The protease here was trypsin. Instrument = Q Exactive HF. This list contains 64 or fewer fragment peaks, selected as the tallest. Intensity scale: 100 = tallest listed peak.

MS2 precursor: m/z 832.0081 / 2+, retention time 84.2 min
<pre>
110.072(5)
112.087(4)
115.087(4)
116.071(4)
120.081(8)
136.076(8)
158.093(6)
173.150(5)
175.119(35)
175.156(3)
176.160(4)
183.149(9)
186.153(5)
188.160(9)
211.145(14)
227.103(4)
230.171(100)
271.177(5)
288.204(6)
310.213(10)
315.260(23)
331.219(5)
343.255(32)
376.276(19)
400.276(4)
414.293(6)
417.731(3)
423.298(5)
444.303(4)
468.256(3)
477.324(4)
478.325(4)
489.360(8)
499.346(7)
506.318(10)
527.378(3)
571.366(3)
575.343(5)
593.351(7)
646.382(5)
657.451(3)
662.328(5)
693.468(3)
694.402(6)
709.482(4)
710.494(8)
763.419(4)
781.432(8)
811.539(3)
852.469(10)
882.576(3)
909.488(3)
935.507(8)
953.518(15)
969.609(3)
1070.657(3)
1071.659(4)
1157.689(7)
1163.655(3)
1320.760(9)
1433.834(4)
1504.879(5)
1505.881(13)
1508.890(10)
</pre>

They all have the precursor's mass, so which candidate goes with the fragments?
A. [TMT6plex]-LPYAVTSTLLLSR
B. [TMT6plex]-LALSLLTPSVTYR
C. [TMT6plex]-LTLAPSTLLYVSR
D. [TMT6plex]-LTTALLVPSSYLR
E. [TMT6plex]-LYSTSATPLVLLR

E, [TMT6plex]-LYSTSATPLVLLR.

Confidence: 0.99
Fragment assignments: immonium R-NH3 (112.087); immonium Y (136.076); y1-NH3 (158.093); y1 (175.119); internal-PL-CO (183.149); internal-PL (211.145); intact tag (230.171); y2-NH3 (271.177); y2 (288.204); internal-PLV (310.213); a1 (315.260); b1 (343.255); internal-PLVL (423.298); a2 (478.325); b2 (506.318); b3-H2O (575.343); b3 (593.351); y6-NH3 (693.468); b4 (694.402); y6 (710.494); b5-H2O (763.419); b5 (781.432); y7 (811.539); b6 (852.469); y8 (882.576); b7-H2O (935.507); b7 (953.518); y9 (969.609); y10 (1070.657); y10 M+1 (1071.659); y11 (1157.689); b9 (1163.655); y12 (1320.760)